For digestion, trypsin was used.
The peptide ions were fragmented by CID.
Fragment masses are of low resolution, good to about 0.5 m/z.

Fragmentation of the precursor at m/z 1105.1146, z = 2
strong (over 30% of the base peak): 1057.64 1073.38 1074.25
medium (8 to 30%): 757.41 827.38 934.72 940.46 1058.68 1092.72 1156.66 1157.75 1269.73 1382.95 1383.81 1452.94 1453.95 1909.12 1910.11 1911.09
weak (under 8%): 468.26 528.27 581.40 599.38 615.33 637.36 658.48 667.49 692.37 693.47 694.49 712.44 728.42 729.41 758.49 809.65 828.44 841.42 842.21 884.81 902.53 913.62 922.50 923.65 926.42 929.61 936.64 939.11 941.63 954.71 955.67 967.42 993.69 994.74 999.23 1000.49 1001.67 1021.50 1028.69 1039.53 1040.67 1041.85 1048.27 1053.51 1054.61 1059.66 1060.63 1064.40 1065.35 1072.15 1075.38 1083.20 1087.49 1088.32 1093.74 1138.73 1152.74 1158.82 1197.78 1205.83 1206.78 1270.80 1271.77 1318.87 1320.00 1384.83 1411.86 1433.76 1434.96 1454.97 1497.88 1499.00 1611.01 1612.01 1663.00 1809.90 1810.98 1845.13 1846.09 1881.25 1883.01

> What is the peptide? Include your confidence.
VIEGEALDLIVGSRPLM(ox)VPGK
P(correct): 0.99
Lower-ranked matches: none close

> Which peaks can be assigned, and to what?
y7 = 757.41, y8 = 913.62, y9 = 1000.49, y10 = 1057.64, y11 = 1156.66, y12 = 1269.73, y13 = 1382.95, y14 = 1497.88, y15 = 1611.01, y18 2+ = 934.72, b5 = 528.27, b6 = 599.38, b7 = 712.44, b8 = 827.38, b9 = 940.46, b10 = 1053.51, b11 = 1152.74, b14 = 1452.94, b16 = 1663.00, b17 = 1809.90, b18 = 1909.12, y10-H2O = 1039.53, y11-H2O = 1138.73, b7-H2O = 694.49, b9-H2O = 922.50, y7 isotope = 758.49, b8 isotope = 828.44, b9-H2O isotope = 923.65, b9 isotope = 941.63, y9 isotope = 1001.67, b10 isotope = 1054.61, y10 isotope = 1058.68, y11 isotope = 1157.75, y12 isotope = 1270.80, y13 isotope = 1383.81, b14 isotope = 1453.95, y14 isotope = 1499.00, y15 isotope = 1612.01, b18 isotope = 1910.11

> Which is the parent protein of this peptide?
M18 family aminopeptidase (SAMN02745229_02352, A0A1M5ZKM1, Butyrivibrio fibrisolvens), residues 187 to 207.